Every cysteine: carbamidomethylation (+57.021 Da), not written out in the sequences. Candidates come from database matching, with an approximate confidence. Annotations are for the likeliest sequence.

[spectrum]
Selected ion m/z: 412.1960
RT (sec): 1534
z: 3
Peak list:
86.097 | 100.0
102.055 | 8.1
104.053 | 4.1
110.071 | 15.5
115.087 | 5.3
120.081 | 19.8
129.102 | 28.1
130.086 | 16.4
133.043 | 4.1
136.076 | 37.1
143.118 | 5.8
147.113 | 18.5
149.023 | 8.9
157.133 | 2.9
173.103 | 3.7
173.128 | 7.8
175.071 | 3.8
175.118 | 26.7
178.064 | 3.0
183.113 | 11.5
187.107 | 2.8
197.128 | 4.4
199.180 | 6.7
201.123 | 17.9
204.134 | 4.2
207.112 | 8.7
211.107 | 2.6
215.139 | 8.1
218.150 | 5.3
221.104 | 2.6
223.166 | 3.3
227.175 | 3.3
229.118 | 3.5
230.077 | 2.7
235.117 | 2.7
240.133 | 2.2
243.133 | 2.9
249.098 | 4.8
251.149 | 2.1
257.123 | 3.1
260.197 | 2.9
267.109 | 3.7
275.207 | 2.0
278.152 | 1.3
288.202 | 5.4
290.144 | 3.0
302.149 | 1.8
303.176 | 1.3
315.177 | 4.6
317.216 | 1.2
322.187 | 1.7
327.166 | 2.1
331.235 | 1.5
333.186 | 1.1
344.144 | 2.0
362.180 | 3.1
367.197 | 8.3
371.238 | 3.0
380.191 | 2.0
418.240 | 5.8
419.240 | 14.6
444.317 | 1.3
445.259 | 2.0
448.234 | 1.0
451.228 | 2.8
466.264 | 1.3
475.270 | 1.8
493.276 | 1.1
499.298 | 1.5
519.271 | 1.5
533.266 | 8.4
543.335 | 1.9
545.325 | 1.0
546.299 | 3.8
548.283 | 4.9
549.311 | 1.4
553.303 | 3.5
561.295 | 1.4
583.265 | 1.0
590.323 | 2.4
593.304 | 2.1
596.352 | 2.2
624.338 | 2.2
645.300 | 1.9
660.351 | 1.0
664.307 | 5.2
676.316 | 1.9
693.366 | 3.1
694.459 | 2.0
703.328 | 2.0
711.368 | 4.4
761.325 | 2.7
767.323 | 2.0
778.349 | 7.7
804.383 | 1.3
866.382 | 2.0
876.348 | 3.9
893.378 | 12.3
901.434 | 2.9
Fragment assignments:
y1	175.118
y2	290.144
y3	418.240
y4	533.266
y5	664.307
y6	778.349
y7	893.378
b2	243.133
y6-NH3	761.325
y7-NH3	876.348
a2	215.139
EVD internal	344.144
imm L/I	86.097
imm E	102.055
imm M	104.053
Possible sequences:
1. IEVDNMDKDR | confident, 99%
Monoisotopic mass: 1233.5660 Da; Mass error: +0.2 ppm; Share of listed intensity explained: 33%; Bonds covered: 8 of 9; Residues the ladder does not order: I1-E2

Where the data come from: Sample from Schistosoma mansoni. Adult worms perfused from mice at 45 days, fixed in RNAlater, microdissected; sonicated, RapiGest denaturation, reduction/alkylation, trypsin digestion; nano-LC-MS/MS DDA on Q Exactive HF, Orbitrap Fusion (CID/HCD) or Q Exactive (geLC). Protein digestion was performed with trypsin.